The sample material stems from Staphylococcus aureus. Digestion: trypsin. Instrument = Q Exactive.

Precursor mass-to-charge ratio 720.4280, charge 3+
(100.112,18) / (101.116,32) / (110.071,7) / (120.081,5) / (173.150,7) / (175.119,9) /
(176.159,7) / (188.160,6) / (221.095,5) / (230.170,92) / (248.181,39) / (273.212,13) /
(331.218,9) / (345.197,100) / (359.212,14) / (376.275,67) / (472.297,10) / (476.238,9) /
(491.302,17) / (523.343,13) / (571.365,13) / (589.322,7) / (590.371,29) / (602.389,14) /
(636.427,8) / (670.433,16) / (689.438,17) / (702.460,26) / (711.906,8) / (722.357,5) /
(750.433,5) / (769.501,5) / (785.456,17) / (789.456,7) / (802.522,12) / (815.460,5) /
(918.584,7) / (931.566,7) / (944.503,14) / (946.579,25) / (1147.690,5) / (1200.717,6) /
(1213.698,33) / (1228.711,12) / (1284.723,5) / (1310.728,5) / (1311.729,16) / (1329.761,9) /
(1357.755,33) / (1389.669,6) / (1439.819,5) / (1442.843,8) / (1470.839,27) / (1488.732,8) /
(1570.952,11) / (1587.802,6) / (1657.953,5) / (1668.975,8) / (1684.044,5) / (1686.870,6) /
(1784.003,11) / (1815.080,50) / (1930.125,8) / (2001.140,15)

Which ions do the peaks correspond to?
b1+ at 345.197; tag ion at 230.170; y1+ at 376.275; y12+ at 1815.080; y9+ at 1213.698; b8+ at 1357.755; y3+ at 590.371; b9+ at 1470.839; b4+ at 946.579; y4+ at 689.438; b10++ at 785.456; y2+ at 491.302; int(MIK(tmt)) at 602.389; y5+ at 802.522; b7+ at 1228.711; y10+ at 1570.952; b12+ at 1784.003; a8+ at 1329.761; b2+ at 476.238; a9+ at 1442.843; b11+ at 1668.975; a4+ at 918.584; y6+ at 931.566; b3+ at 589.322; a7+ at 1200.717; y11+ at 1684.044

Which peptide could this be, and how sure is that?
* (tmt)-N(deam)MIK(tmt)PGQELVVDK(tmt)	very high, 99%

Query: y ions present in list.
y1, y2, y3, y4, y5, y6, y9, y10, y11 and y12.

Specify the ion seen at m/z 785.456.
m/z 785.456 = b10++; the first 10 residues (NMIKPGQELV), charge 2+.